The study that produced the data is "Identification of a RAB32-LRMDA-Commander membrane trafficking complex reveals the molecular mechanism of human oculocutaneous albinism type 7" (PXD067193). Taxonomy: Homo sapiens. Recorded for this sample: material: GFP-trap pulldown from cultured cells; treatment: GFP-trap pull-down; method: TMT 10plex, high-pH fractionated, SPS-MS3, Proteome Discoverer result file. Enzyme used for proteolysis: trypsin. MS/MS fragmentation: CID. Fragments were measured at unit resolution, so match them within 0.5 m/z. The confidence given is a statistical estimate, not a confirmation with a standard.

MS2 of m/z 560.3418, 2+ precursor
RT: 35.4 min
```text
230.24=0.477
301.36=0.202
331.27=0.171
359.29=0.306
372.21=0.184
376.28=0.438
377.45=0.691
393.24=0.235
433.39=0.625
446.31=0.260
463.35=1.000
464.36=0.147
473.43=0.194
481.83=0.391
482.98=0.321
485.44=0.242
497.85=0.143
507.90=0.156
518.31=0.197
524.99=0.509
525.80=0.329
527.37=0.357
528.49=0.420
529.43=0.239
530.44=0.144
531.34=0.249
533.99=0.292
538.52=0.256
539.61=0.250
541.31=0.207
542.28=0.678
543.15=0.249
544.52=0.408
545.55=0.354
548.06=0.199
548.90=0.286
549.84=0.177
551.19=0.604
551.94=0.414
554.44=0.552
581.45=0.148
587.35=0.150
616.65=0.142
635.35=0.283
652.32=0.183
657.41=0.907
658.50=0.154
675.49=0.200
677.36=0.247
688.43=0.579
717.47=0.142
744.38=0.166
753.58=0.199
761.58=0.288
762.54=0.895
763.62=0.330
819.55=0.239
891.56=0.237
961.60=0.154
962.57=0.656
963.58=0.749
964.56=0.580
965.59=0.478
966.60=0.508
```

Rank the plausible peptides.
(+229.16)-AALGDSK(+229.16) - 98%

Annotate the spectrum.
mz,ion
376.28,y1
463.35,y2
635.35,y4
819.55,y6
301.36,b1
372.21,b2
485.44,b3
542.28,b4
657.41,b5
744.38,b6
446.31,y2-NH3
551.19,prec-H2O^2
464.36,y2 iso1
543.15,b4 iso1
658.50,b5 iso1

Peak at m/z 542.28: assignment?
mz=542.28; ion=b4; description=the first 4 residues (AALG), charge 1+

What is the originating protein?
Eukaryotic translation initiation factor 4E transporter (EIF4ENIF1, Q9NRA8), residues 721 to 727.

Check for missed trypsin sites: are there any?
Missed sites: 0.